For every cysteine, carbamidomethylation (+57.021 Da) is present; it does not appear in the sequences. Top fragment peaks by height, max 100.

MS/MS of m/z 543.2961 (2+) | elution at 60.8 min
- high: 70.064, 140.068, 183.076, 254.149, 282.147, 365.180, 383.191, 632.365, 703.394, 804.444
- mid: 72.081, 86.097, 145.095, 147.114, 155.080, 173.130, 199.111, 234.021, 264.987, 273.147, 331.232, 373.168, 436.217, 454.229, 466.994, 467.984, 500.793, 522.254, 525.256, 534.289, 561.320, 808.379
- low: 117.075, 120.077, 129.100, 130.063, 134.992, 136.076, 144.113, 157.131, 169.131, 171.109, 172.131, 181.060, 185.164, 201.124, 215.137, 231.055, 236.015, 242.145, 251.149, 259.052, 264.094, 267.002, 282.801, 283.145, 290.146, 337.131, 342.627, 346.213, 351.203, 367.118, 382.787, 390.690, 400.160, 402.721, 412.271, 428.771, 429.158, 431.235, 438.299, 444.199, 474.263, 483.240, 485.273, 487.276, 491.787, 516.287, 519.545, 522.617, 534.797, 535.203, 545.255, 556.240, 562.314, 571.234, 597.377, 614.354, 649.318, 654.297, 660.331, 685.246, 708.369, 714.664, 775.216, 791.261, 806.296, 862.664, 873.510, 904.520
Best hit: (fo)-GPVTAAETAIK (confidence 0.90)
Mods: formylation on the N-terminus
Monoisotopic mass: 1084.5764 Da
Explained intensity: 66%
Cleavages seen: 9 of 10
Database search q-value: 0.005
Protein match: Uncharacterized protein (HFX_5226, I3R9Z8)
Residues: 30-40
Taxon: Haloferax mediterranei
Measured neutral mass: 1084.578 Da
Peak identities: [(147.114, "y1"), (331.232, "y3"), (561.320, "y5"), (632.365, "y6"), (703.394, "y7"), (804.444, "y8"), (402.721, "y8^2"), (500.793, "y10^2"), (183.076, "b2"), (282.147, "b3"), (383.191, "b4"), (454.229, "b5"), (525.256, "b6"), (654.297, "b7"), (129.100, "y1-18"), (614.354, "y6-18"), (491.787, "y10-18^2"), (365.180, "b4-18"), (436.217, "b5-18"), (808.379, "b9-18"), (155.080, "a2"), (254.149, "a3"), (534.289, "precursor-18^2"), (173.130, "int(VT-28)"), (201.124, "int(VT)"), (373.168, "int(TAAE)"), (70.064, "imm(P)"), (72.081, "imm(V)"), (86.097, "imm(L/I)")]

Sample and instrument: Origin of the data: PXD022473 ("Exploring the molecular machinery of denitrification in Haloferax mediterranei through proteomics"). This one is from Haloferax mediterranei ATCC 33500. Sample details: strain: R-4 (ATCC 33500); material: membrane fraction (detergent micelles); genotype: wild type; treatment: anaerobic with 50 mM nitrate (denitrifying); time: 6 days anaerobic incubation; medium: 20% salt water with 0.5% yeast extract; extract: Triton X-100 solubilised membrane proteins; method: reversed-phase peptide LC, positive ESI QTOF, Auto MS/MS. Peptides were generated by digestion with trypsin. Fragmented by CID.